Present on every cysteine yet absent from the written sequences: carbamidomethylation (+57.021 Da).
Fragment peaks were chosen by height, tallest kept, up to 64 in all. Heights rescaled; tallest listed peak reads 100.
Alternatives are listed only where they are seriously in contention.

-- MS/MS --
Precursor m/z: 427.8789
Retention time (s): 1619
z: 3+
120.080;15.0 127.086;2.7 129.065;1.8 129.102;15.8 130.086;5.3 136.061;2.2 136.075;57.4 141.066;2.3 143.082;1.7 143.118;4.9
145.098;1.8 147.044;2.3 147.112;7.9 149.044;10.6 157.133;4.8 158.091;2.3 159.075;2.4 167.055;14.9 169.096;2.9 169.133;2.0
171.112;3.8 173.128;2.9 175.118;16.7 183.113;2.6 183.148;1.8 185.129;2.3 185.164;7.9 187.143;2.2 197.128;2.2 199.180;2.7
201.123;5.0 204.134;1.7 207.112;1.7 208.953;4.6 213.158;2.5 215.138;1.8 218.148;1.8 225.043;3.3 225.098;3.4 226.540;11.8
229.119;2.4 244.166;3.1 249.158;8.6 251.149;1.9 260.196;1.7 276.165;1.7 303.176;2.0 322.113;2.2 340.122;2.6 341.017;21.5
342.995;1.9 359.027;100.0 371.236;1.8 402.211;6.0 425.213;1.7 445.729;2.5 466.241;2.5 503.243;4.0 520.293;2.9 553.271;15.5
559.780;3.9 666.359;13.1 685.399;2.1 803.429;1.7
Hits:
1) YLDSHLSYQR: 99%
Mods: none; Formula: C57H84N16O18; Calculated monoisotopic mass: 1280.6149 Da; Intensity explained: 32%; Backbone bonds with an ion: 9 of 9; Measured neutral mass: 1280.615 Da
Ion assignments:
imm Y	136.075
y1	175.118
y4	553.271
y5	666.359
a2	249.158
y6++	402.211
y8++	503.243
y9++	559.780
int(DSH)	340.122
y7++	445.729
y3	466.241
y1-NH3	158.091
int(DSH-H2O)	322.113
y2	303.176
y6	803.429
int(SHLS)	425.213

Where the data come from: Experimental condition: material: tomb wall material. The digest was prepared with trypsin. Tandem mass spectra were obtained on Orbitrap Exploris 480 by means of HCD fragmentation.